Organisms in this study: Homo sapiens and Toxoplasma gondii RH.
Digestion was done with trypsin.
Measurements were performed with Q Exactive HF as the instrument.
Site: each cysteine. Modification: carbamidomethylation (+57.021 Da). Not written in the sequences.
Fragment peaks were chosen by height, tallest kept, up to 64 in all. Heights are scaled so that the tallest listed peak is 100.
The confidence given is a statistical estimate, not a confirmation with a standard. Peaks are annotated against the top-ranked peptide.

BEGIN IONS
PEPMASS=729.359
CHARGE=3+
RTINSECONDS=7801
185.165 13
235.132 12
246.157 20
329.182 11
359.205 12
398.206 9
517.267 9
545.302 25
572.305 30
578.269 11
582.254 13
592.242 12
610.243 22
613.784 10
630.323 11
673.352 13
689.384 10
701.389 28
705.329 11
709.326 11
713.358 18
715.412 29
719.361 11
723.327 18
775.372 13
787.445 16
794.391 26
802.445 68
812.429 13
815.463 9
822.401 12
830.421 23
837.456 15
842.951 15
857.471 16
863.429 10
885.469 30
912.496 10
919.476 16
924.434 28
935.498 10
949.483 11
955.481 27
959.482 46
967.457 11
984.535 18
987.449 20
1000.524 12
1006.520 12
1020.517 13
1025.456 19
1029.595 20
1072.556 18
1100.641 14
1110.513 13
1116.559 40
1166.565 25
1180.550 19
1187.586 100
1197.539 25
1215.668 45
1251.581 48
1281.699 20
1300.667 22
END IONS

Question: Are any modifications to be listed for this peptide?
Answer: Modified: yes (oxidation on M12).

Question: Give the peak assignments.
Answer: 246.157 -> y2 +AR, 545.302 -> y5 +IAD, 715.412 -> y7 +GL, 802.445 -> y8 +S, 949.483 -> y9 +M(+15.99), 1020.517 -> y10 +A, 1180.550 -> y11 +C, 1251.581 -> y12 +A, 987.449 -> y18++, 822.401 -> b7, 935.498 -> b8 +I, 1006.520 -> b9 +A, 1166.565 -> b10 +C, 582.254 -> y11-NH3++, 1187.586 -> y12-CH4SO, 1300.667 -> y13-CH4SO, 185.165 -> a2

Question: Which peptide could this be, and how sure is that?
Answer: IVEIDDHIACAM(+15.99)SGLIADAR, probability 0.99

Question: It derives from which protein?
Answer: Proteasome subunit alpha type (BN1205_002250, B9PR77, Toxoplasma gondii), residues 67 to 86.

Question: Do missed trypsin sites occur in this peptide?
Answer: No site was missed.